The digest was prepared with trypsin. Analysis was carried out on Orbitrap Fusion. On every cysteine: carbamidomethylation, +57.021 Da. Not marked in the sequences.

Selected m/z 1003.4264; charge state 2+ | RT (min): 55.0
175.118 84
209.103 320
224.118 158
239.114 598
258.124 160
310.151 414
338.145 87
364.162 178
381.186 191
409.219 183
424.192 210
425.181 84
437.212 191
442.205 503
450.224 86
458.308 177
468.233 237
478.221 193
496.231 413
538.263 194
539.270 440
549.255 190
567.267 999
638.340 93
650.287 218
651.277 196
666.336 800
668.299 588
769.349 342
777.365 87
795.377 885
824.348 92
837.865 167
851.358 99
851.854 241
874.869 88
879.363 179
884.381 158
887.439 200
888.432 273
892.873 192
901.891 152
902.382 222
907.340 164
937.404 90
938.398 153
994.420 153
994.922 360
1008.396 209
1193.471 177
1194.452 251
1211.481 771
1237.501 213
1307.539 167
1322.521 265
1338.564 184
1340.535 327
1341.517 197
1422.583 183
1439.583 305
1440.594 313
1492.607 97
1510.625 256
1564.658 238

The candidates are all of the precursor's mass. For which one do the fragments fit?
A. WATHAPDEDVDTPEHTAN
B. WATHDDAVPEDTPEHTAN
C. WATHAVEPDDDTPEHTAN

C, namely WATHAVEPDDDTPEHTAN.

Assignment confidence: fairly high, 95%
Alternative assignments: AWTHAVEPDDDTPEHTAN [very low, 5%]
Fragment annotation, assuming the first:
b5 567.267
b7 795.377
b6 666.336
y11 1211.481
int TH 239.114
y6 668.299
y4 442.205
a5 539.270
int ATH 310.151
b4 496.231
precursor-NH3(2+) 994.922
y7 769.349
y12 1340.535
int HA 209.103
y13 13C 1440.594
y13 1439.583
y12-H2O 1322.521
y14 1510.625
y11-NH3 1194.452
b14 1564.658
a4 468.233
y6-H2O 650.287
b11 1237.501
y4-H2O 424.192
y6-NH3 651.277
b4-H2O 478.221
b16-H2O(2+) 892.873
int HAVE 437.212
int ATHA 381.186
b5-H2O 549.255
b12 1338.564
int THAV 409.219
y13-NH3 1422.583
int PEH 364.162
y11-H2O 1193.471
b2 258.124
y8 884.381
precursor-H2O(2+) 994.420
b16(2+) 901.891
b15(2+) 851.358
y14-H2O 1492.607
a6 638.340
y15(2+) 824.348
b17(2+) 937.404
y16(2+) 874.869
b7-H2O 777.365
y4-NH3 425.181